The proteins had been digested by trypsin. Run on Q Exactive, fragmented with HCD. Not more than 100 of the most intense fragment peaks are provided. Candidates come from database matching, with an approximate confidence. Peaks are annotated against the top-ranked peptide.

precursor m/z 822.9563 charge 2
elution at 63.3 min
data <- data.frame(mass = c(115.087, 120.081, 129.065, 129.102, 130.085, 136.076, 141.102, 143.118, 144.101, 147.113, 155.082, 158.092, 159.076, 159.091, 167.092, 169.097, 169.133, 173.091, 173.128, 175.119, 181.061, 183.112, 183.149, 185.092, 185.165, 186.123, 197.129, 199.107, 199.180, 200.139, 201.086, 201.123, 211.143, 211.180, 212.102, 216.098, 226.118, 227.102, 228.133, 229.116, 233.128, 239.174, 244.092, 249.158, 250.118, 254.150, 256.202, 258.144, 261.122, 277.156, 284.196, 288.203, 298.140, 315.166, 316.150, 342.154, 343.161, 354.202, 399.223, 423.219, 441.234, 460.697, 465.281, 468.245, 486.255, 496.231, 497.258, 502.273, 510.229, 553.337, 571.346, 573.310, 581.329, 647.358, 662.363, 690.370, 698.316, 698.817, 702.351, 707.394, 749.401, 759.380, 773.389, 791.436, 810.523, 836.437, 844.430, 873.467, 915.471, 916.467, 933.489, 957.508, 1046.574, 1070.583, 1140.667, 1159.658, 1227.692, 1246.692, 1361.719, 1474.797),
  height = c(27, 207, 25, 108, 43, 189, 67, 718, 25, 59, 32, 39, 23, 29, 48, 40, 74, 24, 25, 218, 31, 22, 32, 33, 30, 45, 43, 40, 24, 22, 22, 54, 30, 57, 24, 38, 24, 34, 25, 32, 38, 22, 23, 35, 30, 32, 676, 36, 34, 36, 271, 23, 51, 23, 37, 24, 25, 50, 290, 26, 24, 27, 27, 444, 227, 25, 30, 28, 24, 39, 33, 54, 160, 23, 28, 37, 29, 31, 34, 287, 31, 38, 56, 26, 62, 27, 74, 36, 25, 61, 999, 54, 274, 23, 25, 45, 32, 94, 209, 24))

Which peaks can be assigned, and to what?
y1+ at 175.12; y5+ at 497.26; y7+ at 707.39; y7++ at 354.20; y8+ at 836.44; y9+ at 933.49; y10+ at 1046.57; y11+ at 1159.66; y12+ at 1246.69; y13+ at 1361.72; y14+ at 1474.80; b2+ at 284.20; b3+ at 399.22; b4+ at 486.26; y1-NH3+ at 158.09; y7-NH3+ at 690.37; y9-H2O+ at 915.47; y9-NH3+ at 916.47; b4-H2O+ at 468.25; b5-H2O+ at 581.33; a1+ at 143.12; a2+ at 256.20; internal GA at 129.07; internal SI-CO at 173.13; internal SI-H2O at 183.11; internal IP-CO at 183.15; internal PE-CO at 199.11; internal SI at 201.12; internal IP at 211.14; internal PE at 227.10; internal LGG at 228.13; internal ID at 229.12; internal IDS-H2O at 298.14; internal IDS at 316.15

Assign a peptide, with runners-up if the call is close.
[+57.0215]-LIDSIIPEPLGGAHR (good)

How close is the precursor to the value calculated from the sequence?
The error is -0.9 ppm, given a calculated m/z of 822.9570.